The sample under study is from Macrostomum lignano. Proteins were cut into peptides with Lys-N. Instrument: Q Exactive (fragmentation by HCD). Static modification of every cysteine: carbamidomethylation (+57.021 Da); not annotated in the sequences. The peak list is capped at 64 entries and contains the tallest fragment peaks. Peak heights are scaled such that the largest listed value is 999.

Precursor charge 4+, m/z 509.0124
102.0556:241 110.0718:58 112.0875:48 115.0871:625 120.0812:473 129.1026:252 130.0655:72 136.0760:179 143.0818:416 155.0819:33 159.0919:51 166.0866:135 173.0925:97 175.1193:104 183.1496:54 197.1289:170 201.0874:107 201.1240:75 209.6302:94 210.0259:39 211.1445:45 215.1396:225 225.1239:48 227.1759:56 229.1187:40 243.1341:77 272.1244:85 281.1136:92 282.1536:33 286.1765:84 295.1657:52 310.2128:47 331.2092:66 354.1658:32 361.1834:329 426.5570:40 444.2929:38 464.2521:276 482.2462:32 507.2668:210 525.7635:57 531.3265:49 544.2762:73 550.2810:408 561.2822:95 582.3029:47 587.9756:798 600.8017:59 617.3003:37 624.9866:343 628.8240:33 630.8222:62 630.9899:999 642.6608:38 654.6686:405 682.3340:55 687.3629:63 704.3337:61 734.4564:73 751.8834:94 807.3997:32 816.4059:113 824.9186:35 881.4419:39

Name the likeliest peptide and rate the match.
AAELEELRASLESSERSR (confident)

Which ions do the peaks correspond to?
630.9899 = y_16+++; 587.9756 = y_15+++; 115.0871 = a_2; 143.0818 = b_2; 550.2810 = y_14+++; 654.6686 = y_17+++; 361.1834 = y_6++; 464.2521 = y_12+++; 102.0556 = imm. E; 215.1396 = EL-CO internal; 507.2668 = y_13+++; 816.4059 = y_14-NH3++; 201.0874 = AE internal; 175.1193 = y_1; 173.0925 = AE-CO internal; 561.2822 = y_10++; 209.6302 = y_3++; 751.8834 = y_13-NH3++; 272.1244 = b_3; 243.1341 = EL internal; 201.1240 = SL internal; 687.3629 = y_12-NH3++; 630.8222 = y_11-NH3++; 704.3337 = y_6-NH3; 525.7635 = y_9++; 112.0875 = imm. R-NH3; 225.1239 = EL-H2O internal; 426.5570 = y_11+++; 617.3003 = y_5-NH3; 824.9186 = y_14++; 482.2462 = y_8++

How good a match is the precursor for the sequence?
Taking 509.0119 as the calculated m/z, the error equals +1.0 ppm.

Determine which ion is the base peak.
The m/z 630.9899 peak is y_16+++, meaning the last 16 residues (ELEELRASLESSERSR), charge 3+.

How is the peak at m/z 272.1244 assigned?
The identity of the m/z 272.1244 peak is b_3: the first 3 residues (AAE), charge 1+.